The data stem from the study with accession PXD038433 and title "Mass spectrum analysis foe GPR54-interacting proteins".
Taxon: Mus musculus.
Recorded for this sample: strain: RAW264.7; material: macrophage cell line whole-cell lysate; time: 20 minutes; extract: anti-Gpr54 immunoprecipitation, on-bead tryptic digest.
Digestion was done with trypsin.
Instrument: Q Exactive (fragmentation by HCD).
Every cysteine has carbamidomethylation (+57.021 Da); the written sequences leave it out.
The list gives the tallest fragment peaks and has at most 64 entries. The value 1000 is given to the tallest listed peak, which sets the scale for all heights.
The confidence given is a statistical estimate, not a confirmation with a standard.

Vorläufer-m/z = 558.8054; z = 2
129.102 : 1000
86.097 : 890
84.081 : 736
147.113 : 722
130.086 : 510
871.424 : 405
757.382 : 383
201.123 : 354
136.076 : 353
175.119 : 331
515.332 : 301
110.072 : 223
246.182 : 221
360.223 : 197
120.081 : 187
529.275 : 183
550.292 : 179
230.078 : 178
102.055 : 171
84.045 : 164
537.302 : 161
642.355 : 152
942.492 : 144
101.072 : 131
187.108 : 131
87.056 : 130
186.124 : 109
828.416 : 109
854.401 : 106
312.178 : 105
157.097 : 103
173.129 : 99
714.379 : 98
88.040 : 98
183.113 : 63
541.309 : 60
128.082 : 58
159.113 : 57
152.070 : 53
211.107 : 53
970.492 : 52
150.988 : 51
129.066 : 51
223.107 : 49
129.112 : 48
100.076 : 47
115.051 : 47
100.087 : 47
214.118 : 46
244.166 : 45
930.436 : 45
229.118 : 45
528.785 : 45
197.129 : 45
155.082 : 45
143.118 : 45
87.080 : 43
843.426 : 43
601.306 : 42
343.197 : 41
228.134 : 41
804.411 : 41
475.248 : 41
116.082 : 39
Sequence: [+43.0058]-LRSEIDNVK
Certainty: high
Molecular formula: C46H81N15O17; Theoretical neutral mass: 1115.5935 Da; Error: +2.5 ppm; Share of listed intensity explained: 69%; Cleavages seen: 7 of 8; Precursor neutral mass: 1115.596 Da
Ion assignments:
129.102 : 1000 <a1>
86.097 : 890 <immonium L/I>
84.081 : 736 <immonium K-17>
147.113 : 722 <y1>
130.086 : 510 <y1-17>
871.424 : 405 <b7>
757.382 : 383 <b6>
201.123 : 354 <internal ID-28>
136.076 : 353 <unknown>
175.119 : 331 <unknown>
515.332 : 301 <unknown>
110.072 : 223 <unknown>
246.182 : 221 <y2>
360.223 : 197 <y3>
120.081 : 187 <unknown>
529.275 : 183 <b4>
550.292 : 179 <parent-17^2>
230.078 : 178 <internal DN>
102.055 : 171 <immonium E>
84.045 : 164 <immonium E-18>
537.302 : 161 <unknown>
642.355 : 152 <b5>
942.492 : 144 <y8-18>
101.072 : 131 <unknown>
187.108 : 131 <unknown>
87.056 : 130 <immonium N>
186.124 : 109 <internal NV-28>
828.416 : 109 <unknown>
854.401 : 106 <b7-17>
312.178 : 105 <unknown>
157.097 : 103 <b1>
173.129 : 99 <unknown>
714.379 : 98 <unknown>
88.040 : 98 <immonium D>
183.113 : 63 <unknown>
541.309 : 60 <unknown>
128.082 : 58 <unknown>
159.113 : 57 <unknown>
152.070 : 53 <unknown>
211.107 : 53 <unknown>
970.492 : 52 <b8>
150.988 : 51 <unknown>
129.066 : 51 <unknown>
223.107 : 49 <unknown>
129.112 : 48 <immonium R>
100.076 : 47 <unknown>
115.051 : 47 <unknown>
100.087 : 47 <unknown>
214.118 : 46 <internal NV>
244.166 : 45 <unknown>
930.436 : 45 <unknown>
229.118 : 45 <internal ID>
528.785 : 45 <unknown>
197.129 : 45 <unknown>
155.082 : 45 <unknown>
143.118 : 45 <unknown>
87.080 : 43 <unknown>
843.426 : 43 <a7>
601.306 : 42 <unknown>
343.197 : 41 <y3-17>
228.134 : 41 <unknown>
804.411 : 41 <y7>
475.248 : 41 <y4>
116.082 : 39 <unknown>